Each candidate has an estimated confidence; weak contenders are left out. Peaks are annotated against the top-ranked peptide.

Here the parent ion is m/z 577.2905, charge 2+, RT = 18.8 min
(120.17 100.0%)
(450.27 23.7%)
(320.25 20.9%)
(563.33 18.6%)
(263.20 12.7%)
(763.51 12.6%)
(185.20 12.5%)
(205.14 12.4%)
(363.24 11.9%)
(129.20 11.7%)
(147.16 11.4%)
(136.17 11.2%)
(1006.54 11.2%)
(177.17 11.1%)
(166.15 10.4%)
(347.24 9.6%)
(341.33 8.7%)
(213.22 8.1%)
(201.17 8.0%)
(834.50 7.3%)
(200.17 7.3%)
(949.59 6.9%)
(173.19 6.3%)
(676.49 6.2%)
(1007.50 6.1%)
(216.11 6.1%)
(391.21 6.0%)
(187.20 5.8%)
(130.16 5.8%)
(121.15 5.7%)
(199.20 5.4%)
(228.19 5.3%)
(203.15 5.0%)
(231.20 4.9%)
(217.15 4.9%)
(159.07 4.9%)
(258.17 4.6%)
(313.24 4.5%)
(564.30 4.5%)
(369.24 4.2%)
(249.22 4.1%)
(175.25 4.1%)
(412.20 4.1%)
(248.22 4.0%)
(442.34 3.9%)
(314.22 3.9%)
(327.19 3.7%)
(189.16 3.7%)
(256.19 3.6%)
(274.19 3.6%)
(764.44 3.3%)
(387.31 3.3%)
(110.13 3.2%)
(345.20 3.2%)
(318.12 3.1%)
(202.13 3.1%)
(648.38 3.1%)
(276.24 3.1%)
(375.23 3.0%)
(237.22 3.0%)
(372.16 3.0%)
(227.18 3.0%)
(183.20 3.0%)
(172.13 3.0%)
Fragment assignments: 147.16 [y1+], 276.24 [y2+], 363.24 [y3+], 450.27 [y4+], 563.33 [y5+], 763.51 [y7+], 834.50 [y8+], 949.59 [y9+], 1006.54 [y10+], 205.14 [b2+], 320.25 [b3+], 391.21 [b4+], 1007.50 [b10+], 129.20 [y1-H2O+], 258.17 [y2-H2O+], 345.20 [y3-H2O+], 187.20 [b2-H2O+], 177.17 [a2+], 564.30 [y5+ isotope], 764.44 [y7+ isotope]
Putative IDs:
1) FGDASIISSEK, probability 0.99
Modified residues: none
Precursor mass error: +0.2 ppm
Share of listed intensity explained: 37%
Backbone bonds with an ion: 9 of 10
Protein match: Uncharacterized protein LOC725681 isoform X1 (LOC725681, A0A7M7GSR0)
Organism: Apis mellifera
Order not shown by the fragments: S5-I6

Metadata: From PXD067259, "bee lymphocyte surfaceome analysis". The material is from Apis mellifera. Sample details: material: hemocytes; extract: cell-surface tryptic shaving peptides. Cleavage enzyme: trypsin. Instrument: Orbitrap Exploris 240; fragmentation: HCD. The fragment scans are low resolution (about ±0.5 m/z).